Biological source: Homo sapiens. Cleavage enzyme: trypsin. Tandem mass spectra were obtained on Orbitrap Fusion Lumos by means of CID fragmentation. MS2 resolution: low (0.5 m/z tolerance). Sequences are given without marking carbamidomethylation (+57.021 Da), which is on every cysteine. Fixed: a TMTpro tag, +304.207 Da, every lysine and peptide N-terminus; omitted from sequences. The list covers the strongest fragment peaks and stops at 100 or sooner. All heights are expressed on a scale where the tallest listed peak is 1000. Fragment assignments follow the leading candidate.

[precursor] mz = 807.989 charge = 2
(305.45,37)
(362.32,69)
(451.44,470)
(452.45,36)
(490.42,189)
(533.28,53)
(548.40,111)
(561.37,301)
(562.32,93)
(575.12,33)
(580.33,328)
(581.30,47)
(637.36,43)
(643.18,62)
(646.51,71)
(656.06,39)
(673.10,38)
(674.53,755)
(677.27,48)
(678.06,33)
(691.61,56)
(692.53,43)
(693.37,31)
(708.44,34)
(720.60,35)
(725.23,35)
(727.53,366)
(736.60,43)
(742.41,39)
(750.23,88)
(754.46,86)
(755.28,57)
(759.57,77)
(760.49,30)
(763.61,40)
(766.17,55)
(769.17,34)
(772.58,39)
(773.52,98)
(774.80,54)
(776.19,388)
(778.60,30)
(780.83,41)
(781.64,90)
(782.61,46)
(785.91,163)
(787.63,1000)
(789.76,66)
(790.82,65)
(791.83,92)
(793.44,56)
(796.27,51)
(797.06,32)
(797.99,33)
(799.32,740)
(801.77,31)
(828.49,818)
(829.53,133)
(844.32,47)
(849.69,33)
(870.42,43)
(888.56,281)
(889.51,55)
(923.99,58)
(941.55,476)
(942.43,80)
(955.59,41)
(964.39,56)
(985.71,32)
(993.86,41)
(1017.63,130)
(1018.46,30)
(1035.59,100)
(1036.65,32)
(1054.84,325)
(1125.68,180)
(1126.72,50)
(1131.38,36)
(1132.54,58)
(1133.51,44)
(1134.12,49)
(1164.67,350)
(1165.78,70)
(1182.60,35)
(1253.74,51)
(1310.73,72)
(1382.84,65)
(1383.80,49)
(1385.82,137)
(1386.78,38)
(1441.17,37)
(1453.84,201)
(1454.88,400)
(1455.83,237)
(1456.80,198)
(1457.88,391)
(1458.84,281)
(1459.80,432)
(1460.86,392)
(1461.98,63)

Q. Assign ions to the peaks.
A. [(451.44, "y1 +K"), (580.33, "y2 +E"), (727.53, "y3 +F"), (828.49, "y4 +T"), (941.55, "y5 +I"), (1054.84, "y6 +L"), (1125.68, "y7 +A"), (1253.74, "y8 +Q"), (362.32, "b1 +G"), (490.42, "b2 +Q"), (561.37, "b3 +A"), (674.53, "b4 +L"), (787.63, "b5 +I"), (888.56, "b6 +T"), (1035.59, "b7 +F"), (1164.67, "b8 +E"), (1017.63, "b7-H2O"), (533.28, "a3"), (799.32, "p-H2O++"), (452.45, "y1 isotope"), (562.32, "b3 isotope"), (581.30, "y2 isotope"), (829.53, "y4 isotope"), (889.51, "b6 isotope"), (942.43, "y5 isotope"), (1018.46, "b7-H2O isotope"), (1126.72, "y7 isotope"), (1165.78, "b8 isotope")]

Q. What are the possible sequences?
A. GQALITFEK
Posterior probability: 99%
Other contenders: nothing close

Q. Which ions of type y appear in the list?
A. y1, y2, y3, y4, y5, y6, y7 and y8.